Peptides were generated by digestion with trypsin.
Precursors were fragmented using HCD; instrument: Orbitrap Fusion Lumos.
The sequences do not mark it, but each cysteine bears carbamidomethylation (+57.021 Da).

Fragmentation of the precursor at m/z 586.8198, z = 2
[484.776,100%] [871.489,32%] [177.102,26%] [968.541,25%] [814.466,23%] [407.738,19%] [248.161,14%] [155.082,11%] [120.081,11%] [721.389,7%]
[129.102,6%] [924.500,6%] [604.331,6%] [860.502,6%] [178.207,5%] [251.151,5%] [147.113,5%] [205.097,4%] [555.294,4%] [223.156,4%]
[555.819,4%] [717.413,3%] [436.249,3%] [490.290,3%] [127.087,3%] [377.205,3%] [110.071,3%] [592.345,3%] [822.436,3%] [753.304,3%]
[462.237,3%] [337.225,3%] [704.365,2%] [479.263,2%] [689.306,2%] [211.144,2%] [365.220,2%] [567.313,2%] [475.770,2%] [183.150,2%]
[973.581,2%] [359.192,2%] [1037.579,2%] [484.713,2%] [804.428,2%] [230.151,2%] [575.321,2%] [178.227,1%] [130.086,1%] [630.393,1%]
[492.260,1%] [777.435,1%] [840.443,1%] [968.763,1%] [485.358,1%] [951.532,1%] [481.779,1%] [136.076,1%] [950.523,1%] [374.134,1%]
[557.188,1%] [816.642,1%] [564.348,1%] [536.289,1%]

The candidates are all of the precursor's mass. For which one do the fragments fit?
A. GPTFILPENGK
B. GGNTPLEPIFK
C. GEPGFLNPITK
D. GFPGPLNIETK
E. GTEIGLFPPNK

Chosen: D (GFPGPLNIETK).

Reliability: very strong, 99%
Peaks accounted for: 120.081: imm. F | 127.087: int(PG-CO) | 129.102: y(1)-H2O | 130.086: y(1)-NH3 | 147.113: y(1) | 155.082: int(PG) | 177.102: a(2) | 183.150: int(PL-CO) | 205.097: b(2) | 211.144: int(PL) | 230.151: y(2)-H2O | 248.161: y(2) | 359.192: y(3)-H2O | 365.220: int(PGPL) | 377.205: y(3) | 407.738: y(7)++ | 436.249: y(8)++ | 475.770: y(9)-H2O++ | 479.263: int(PGPLN) | 484.776: y(9)++ | 490.290: y(4) | 567.313: int(PLNIE) | 592.345: int(PGPLNI) | 604.331: y(5) | 717.413: y(6) | 814.466: y(7) | 871.489: y(8) | 968.541: y(9)